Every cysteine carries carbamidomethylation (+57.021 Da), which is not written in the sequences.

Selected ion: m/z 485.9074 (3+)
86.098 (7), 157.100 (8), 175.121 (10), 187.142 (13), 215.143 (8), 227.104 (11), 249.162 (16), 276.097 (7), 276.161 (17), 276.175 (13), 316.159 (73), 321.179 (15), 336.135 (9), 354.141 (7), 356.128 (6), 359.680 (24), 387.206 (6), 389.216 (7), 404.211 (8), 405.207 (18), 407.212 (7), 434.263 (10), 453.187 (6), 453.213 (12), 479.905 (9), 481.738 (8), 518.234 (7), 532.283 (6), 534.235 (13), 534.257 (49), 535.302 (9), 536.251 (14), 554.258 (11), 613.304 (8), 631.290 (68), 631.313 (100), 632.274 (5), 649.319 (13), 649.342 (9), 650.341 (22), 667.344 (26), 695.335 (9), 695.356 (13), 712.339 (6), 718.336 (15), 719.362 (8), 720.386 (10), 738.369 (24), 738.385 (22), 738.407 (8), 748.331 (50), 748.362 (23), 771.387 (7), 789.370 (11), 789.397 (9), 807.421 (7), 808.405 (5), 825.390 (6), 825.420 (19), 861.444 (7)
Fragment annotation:
175.121: y(1) +R
405.207: y(3) +ET
534.257: y(4) +E
631.313: y(5) +P
316.159: y(5)++
718.336: y(6) +S
359.680: y(6)++
789.370: y(7) +A
354.141: b(3) +ESH
453.213: b(4) +V
227.104: b(4)++
554.258: b(5) +T
667.344: b(6) +L
738.385: b(7) +A
825.420: b(8) +S
387.206: y(3)-H2O
613.304: y(5)-H2O
336.135: b(3)-H2O
536.251: b(5)-H2O
649.342: b(6)-H2O
720.386: b(7)-H2O
404.211: b(8)-H2O++
479.905: precursor-H2O+++
86.098: imm L/I
First choice: ESHVTLASPEETR
Confidence: very high
Formula: C60H98N18O24; Monoisotopic mass: 1454.7001 Da; Cleavages seen: 9 of 12; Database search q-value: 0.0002; Measured neutral mass: 1454.700 Da; Order not fixed by the main ion series: E1-H3, E11-T12

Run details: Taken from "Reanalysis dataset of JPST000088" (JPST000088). Organism of origin: Homo sapiens. Enzymatic digestion was performed using trypsin. MS instrument: TripleTOF 5600.